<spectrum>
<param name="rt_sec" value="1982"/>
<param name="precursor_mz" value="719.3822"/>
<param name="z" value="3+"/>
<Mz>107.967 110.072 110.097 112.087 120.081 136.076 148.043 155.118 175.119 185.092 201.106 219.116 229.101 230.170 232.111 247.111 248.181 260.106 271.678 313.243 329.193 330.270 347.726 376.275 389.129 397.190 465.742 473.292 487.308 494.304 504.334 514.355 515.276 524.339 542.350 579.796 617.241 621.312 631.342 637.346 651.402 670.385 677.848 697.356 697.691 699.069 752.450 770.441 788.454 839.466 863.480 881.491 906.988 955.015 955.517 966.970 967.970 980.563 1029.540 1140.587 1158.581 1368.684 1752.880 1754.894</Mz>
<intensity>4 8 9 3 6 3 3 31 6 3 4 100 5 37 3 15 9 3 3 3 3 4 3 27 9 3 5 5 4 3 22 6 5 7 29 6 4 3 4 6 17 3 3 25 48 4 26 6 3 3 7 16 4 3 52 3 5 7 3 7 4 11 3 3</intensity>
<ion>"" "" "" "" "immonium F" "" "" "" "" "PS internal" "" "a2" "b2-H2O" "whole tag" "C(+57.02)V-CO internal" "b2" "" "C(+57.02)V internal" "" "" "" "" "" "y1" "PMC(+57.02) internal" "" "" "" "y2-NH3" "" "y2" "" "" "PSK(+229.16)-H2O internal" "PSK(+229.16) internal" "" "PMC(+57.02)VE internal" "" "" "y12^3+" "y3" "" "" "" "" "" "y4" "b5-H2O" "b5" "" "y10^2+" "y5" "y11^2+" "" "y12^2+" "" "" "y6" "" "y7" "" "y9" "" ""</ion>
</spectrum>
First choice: M(+15.99)VPSK(+229.16)PMC(+57.02)VETFQK(+229.16)
Conf.: 99%
Formula: C89[13C]8H160N20[15N]2O26S3; Monoisotopic mass: 2155.1245 Da; Error: +0.1 ppm; Explained intensity: 64%; Source protein: Elongation factor 1-alpha (A0A2D1N515); Position in protein: 404-417; Neutral mass: 2155.125 Da; Order taken from the database: M1-V2, P6-M7

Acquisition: The sample was obtained from Eriocheir sinensis. Experimental condition: material: androgenic gland. The proteins had been digested by trypsin. The spectra come from Q Exactive HF, and fragmentation was by HCD.